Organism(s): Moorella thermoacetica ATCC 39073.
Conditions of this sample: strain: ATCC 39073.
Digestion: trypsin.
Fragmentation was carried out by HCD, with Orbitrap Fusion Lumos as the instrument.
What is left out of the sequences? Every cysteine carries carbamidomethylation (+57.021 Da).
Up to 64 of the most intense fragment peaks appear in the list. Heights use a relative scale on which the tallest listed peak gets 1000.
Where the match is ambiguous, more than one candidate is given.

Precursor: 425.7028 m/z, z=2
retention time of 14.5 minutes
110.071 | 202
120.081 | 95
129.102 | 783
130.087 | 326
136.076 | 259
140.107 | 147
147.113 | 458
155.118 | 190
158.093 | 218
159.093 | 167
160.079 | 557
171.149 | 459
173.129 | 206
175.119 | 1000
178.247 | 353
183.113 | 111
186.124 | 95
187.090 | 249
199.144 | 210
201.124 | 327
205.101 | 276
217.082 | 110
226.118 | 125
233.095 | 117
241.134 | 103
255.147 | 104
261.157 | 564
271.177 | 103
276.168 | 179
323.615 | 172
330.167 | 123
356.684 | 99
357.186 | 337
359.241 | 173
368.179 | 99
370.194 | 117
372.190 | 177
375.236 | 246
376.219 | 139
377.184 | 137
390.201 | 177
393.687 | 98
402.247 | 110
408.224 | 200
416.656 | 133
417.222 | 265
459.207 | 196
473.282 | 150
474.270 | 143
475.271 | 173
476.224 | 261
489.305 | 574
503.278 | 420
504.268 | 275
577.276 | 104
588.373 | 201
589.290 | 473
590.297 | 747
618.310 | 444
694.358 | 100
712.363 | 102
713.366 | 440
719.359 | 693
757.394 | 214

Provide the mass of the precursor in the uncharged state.
By the relation M = (m/z − 1.00728) × 2, M is 849.391 Da.

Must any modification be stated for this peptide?
Negative.

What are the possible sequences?
MTDLENK
Est. probability: 99%

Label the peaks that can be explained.
ion	m/z
y1	147.113
y2	261.157
y3	390.201
y4	503.278
y5	618.310
y6	719.359
b2	233.095
y1-18	129.102
y1-17	130.087
y3-18	372.190
a2	205.101
int(TDL)	330.167
int(TDLE)	459.207

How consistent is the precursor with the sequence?
Taking 425.7024 as the calculated m/z, the error equals +1.0 ppm.